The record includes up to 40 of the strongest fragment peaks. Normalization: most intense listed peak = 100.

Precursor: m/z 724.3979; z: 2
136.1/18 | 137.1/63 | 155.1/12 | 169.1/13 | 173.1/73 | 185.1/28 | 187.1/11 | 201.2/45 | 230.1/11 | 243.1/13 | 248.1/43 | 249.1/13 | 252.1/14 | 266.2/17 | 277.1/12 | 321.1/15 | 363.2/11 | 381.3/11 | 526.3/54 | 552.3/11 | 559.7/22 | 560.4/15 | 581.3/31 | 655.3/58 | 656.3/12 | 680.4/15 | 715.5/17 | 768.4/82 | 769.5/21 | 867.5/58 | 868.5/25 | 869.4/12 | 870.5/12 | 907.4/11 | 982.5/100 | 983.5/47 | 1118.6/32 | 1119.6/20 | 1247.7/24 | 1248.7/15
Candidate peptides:
  SLEK(+8.01)DVLEGGNLR(+10.01) (prob. 99%)
Calculated mass: 1446.7797 Da
Error: +1.1 ppm
Intensity explained: 68%
Backbone bonds with an ion: 8 of 12
Source protein: Protein Smaug homolog 2 (SAMD4B, Q5PRF9)
Protein positions: 365-377
Species: Homo sapiens
Precursor neutral mass: 1446.781 Da
Stretches of unproven order: S1-L2, G9-L12
Fragment ions:
136.1/18 (n/a) | 137.1/63 (n/a) | 155.1/12 (n/a) | 169.1/13 (n/a) | 173.1/73 (a2) | 185.1/28 (y1) | 187.1/11 (n/a) | 201.2/45 (b2) | 230.1/11 (n/a) | 243.1/13 (n/a) | 248.1/43 (n/a) | 249.1/13 (n/a) | 252.1/14 (n/a) | 266.2/17 (n/a) | 277.1/12 (n/a) | 321.1/15 (n/a) | 363.2/11 (n/a) | 381.3/11 (n/a) | 526.3/54 (y5) | 552.3/11 (n/a) | 559.7/22 (n/a) | 560.4/15 (n/a) | 581.3/31 (b5) | 655.3/58 (y6) | 656.3/12 (y6 isotope) | 680.4/15 (b6) | 715.5/17 (prec-H2O^2) | 768.4/82 (y7) | 769.5/21 (y7 isotope) | 867.5/58 (y8) | 868.5/25 (y8 isotope) | 869.4/12 (n/a) | 870.5/12 (n/a) | 907.4/11 (n/a) | 982.5/100 (y9) | 983.5/47 (y9 isotope) | 1118.6/32 (y10) | 1119.6/20 (y10 isotope) | 1247.7/24 (y11) | 1248.7/15 (y11 isotope)

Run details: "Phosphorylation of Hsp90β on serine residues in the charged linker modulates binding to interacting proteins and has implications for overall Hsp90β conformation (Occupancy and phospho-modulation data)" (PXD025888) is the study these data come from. organism=Homo sapiens. Analysis was carried out on Orbitrap Fusion. Fragments were measured at unit resolution, so match them within 0.5 m/z.